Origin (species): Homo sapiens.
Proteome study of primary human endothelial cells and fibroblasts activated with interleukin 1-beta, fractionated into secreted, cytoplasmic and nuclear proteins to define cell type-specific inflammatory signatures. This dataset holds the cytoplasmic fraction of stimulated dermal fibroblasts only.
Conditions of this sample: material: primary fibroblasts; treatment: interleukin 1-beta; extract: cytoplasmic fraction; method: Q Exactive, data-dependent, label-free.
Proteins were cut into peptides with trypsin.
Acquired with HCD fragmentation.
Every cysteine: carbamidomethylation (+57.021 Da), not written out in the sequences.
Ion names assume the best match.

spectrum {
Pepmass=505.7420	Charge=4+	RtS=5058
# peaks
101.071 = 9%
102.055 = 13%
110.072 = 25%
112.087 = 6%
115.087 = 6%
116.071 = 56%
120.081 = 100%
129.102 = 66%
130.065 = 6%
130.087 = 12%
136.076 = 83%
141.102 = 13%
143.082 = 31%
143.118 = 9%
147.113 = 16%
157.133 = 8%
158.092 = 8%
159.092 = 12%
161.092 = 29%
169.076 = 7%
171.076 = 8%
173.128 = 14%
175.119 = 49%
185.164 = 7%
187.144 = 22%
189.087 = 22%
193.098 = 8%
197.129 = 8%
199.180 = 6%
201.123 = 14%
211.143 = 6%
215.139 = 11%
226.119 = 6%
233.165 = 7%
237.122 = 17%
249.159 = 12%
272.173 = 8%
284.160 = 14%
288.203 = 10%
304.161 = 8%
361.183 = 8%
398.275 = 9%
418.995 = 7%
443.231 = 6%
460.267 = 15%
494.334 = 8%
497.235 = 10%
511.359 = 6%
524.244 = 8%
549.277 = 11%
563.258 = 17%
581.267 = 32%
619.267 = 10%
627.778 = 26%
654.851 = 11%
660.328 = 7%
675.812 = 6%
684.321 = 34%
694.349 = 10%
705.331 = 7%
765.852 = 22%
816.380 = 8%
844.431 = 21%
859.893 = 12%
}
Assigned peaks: 102.055 -> Imm-E, 112.087 -> Imm-R-NH3, 120.081 -> Imm-F, 136.076 -> Imm-Y, 158.092 -> y1-NH3, 161.092 -> a2, 171.076 -> b2-H2O, 173.128 -> LS-CO internal, 175.119 -> y1, 187.144 -> TL-CO internal, 189.087 -> b2, 197.129 -> TL-H2O internal, 201.123 -> LS internal, 215.139 -> TL internal, 304.161 -> y2, 443.231 -> y3-NH3, 460.267 -> y3, 497.235 -> y7-NH3 2+, 563.258 -> y8 2+, 619.267 -> y9-NH3 2+, 627.778 -> y9 2+, 675.812 -> y10-NH3 2+, 684.321 -> y10 2+, 705.331 -> y5-NH3, 765.852 -> y11 2+, 816.380 -> y12 2+, 859.893 -> y13 2+
Assignment: STLSTYLEDCKFDRER
Confidence: 0.99
Calculated monoisotopic mass: 2018.9368 Da | Mass error: +1.1 ppm | From protein: COMM domain-containing protein 3 (COMMD3, Q9UBI1) | Observed mass: 2018.939 Da | Order taken from the database: S1-T2, D9-D13